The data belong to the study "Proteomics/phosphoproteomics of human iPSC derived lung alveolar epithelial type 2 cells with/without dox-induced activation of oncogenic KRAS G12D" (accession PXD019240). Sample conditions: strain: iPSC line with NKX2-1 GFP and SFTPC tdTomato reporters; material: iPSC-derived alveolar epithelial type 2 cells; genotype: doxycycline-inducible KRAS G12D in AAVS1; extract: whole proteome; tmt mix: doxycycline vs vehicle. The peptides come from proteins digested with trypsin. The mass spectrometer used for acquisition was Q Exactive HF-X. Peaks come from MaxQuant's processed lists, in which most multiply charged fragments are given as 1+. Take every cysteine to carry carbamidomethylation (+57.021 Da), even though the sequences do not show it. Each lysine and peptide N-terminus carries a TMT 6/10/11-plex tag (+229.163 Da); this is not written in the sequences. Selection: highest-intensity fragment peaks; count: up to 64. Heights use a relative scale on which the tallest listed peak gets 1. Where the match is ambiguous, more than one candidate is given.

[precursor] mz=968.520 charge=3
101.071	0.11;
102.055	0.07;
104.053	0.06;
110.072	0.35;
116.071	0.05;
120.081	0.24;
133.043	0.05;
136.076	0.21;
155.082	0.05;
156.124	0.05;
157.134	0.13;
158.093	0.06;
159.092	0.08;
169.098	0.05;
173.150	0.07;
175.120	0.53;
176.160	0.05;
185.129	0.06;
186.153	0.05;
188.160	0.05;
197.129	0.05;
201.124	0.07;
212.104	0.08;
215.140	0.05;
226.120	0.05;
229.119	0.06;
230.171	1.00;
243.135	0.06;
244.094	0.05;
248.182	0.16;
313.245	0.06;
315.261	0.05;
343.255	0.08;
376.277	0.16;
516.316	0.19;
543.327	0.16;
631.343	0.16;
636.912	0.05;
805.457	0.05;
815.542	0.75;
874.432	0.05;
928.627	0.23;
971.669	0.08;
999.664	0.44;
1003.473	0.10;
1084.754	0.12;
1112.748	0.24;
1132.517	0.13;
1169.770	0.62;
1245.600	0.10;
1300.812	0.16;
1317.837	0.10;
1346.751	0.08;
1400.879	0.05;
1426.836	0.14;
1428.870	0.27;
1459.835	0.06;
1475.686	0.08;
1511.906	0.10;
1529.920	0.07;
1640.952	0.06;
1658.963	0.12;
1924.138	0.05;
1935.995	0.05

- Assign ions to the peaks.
  101.07,imm Q
102.06,imm E
104.05,imm M
157.13,internal IA-CO
158.09,y(1)-NH3
175.12,y(1)
185.13,internal IA
201.12,internal DI-CO
215.14,internal EI-CO
229.12,internal DI
230.17,cleaved tag
243.14,internal EI
244.09,internal QD
315.26,a(1)
343.26,b(1)
516.32,y(4)
631.34,y(5)
815.54,b(3)
874.43,y(7)
928.63,b(4)
971.67,a(5)
999.66,b(5)
1003.47,y(8)
1084.75,a(6)
1112.75,b(6)
1132.52,y(9)
1169.77,b(7)
1245.60,y(10)
1300.81,b(8)
1400.88,a(9)
1428.87,b(9)
1475.69,y(12)
1511.91,b(10)-H2O
1529.92,b(10)
1640.95,b(11)-H2O
1658.96,b(11)

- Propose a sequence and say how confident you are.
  {"LKDIALGMQTEIEEQDDILDR": 0.99}

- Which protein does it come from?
  Synaptosomal-associated protein 29 (SNAP29, O95721), residues 216 to 236.